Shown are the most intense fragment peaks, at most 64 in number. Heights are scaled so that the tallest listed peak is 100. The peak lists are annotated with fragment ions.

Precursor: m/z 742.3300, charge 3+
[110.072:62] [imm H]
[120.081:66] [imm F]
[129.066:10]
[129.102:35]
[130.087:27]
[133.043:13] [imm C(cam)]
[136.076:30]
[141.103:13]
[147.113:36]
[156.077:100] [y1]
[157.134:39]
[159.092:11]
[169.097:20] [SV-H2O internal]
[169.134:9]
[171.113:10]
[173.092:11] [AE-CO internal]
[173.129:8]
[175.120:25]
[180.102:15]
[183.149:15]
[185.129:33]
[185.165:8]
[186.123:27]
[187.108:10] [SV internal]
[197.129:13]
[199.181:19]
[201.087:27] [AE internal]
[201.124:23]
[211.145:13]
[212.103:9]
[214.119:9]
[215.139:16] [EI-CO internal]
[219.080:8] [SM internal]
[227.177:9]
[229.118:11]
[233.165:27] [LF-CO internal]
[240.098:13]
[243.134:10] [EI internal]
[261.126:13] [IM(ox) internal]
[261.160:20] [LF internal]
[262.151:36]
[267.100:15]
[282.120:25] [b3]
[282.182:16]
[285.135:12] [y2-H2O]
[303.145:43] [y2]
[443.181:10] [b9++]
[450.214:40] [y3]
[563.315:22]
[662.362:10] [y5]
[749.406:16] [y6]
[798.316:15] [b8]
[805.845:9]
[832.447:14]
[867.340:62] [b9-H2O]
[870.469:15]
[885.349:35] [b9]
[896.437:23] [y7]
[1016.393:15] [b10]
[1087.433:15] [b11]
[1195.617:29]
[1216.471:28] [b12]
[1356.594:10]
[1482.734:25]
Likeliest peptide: SGHPTSC(cam)ASMAEIM(ox)SVLFFH
Certainty: 99%
Mods: carbamidomethylation on C7 and oxidation on M14 | Elemental formula: C96H145N25O30S3 | Bonds covered: 12 of 19 | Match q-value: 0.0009 | Observed mass: 2223.968 Da | Specificity: one end was not made by the enzyme | Order taken from the database: S1-H3, P4-A8, V16-L17

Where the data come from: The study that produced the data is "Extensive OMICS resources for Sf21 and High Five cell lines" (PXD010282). Organisms in this study: Spodoptera frugiperda and Trichoplusia ni. Conditions of this sample: strain: Sf21; material: cells; extract: tryptic peptides, high pH reversed-phase prefractionated; method: MaxQuant Andromeda peak list, HCD FTMS. Digestion: trypsin. Multiply charged fragments may be listed at their singly charged m/z, since the data were charge-deconvoluted.